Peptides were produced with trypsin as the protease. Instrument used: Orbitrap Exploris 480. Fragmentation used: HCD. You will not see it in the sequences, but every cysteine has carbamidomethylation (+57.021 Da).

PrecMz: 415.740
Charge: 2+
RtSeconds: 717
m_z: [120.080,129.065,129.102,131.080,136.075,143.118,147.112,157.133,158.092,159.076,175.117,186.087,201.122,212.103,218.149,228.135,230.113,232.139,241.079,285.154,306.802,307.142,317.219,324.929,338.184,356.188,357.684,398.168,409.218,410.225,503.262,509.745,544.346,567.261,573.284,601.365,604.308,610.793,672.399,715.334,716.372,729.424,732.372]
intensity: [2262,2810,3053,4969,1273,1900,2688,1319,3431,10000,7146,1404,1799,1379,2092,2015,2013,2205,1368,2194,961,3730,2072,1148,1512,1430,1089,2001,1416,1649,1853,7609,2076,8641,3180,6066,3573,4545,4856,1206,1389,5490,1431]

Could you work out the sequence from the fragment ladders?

Precursor: m/z 415.740; charge: 2+; neutral mass: 829.465 Da.

The y series goes from the C-terminus, and its starting value is water plus a proton (19.018):
y1 147.112: +128.094 = K
y2 218.149: +71.037 = A
y3 317.219: +99.070 = V
y? 544.346: +227.127 = a gap, perhaps A + R, or L/I + N, or Q + V
y? 601.365: +57.019 = G
y? 672.399: +71.034 = A
y? 729.424: +57.025 = G
Mass difference, last y ion to MH+: 101.05 = T

b series, N-terminal residue first, counted from a proton (1.007):
b2 159.076: +158.069 = a gap, perhaps A + S, or G + T
b3 230.113: +71.037 = A

Sequence with mass gaps: TGAG(227.127 Da)VAK.

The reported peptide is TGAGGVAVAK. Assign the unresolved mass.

GVA weighs 227.127, for the gap of 227.127.
Calculated mass 829.466 Da; observed 829.465 Da.

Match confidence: high
Fragment matches:
129.102	y_1-H2O
131.080	a_2
147.112	y_1
159.076	b_2
186.087	internal GAG
201.122	y_2-NH3
212.103	b_3-H2O
218.149	y_2
228.135	internal GVA
230.113	b_3
285.154	internal AGGV
317.219	y_3
544.346	y_6
601.365	y_7
672.399	y_8
729.424	y_9